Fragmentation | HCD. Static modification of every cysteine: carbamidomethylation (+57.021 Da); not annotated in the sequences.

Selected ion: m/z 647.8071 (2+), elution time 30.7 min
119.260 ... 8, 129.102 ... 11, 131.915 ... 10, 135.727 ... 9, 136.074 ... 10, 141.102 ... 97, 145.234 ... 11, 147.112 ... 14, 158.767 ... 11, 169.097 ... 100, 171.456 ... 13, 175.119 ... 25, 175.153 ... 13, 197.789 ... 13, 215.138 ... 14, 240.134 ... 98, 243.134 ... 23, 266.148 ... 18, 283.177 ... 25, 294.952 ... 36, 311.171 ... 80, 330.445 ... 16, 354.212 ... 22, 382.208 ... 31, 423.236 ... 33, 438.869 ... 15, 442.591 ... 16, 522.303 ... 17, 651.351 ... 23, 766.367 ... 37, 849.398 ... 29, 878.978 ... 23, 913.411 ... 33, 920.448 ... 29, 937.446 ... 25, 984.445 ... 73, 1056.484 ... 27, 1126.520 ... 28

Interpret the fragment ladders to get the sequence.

The neutral mass of the precursor (m/z 647.8071, 2+) is 1293.600 Da.

Beginning at water plus a proton (19.018), read the y ions from the C-terminus:
y1 175.119: +156.101 = R
y3 423.236: +248.117 = perhaps F + T (order unknown)
y4 522.303: +99.067 = V
y5 651.351: +129.048 = E
y6 766.367: +115.016 = D
y7 913.411: +147.044 = M(+15.99)
y8 984.445: +71.034 = A
y10 1126.520: +142.075 = tentatively A + A
Last y ion to MH+: 168.09 = perhaps A + P (order unknown)

b series, reading in from the N-terminus, initial value a proton (1.007):
b2 169.097: +168.090 = perhaps A + P (order unknown)
b3 240.134: +71.037 = A
b4 311.171: +71.037 = A
b5 382.208: +71.037 = A

Combined: [168.090 Da]AAAM(+15.99)DEV[248.117 Da]R. These steps give only the mass of each gap.

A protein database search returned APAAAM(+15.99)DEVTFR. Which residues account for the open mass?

168.090 = AP (calculated 168.090)
248.117 = TF (calculated 248.116)
Its calculated mass is 1293.602 Da, and the precursor gives 1293.600.

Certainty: 99%
Marked peaks: 169.097 -> b2+ | 240.134 -> b3+ | 141.102 -> a2+ | 311.171 -> b4+ | 984.445 -> y8+ | 766.367 -> y6+ | 423.236 -> y3+ | 913.411 -> y7+ | 382.208 -> b5+ | 920.448 -> y8-CH4SO+ | 1126.520 -> y10+ | 283.177 -> a4+ | 175.119 -> y1+ | 651.351 -> y5+ | 354.212 -> a5+ | 522.303 -> y4+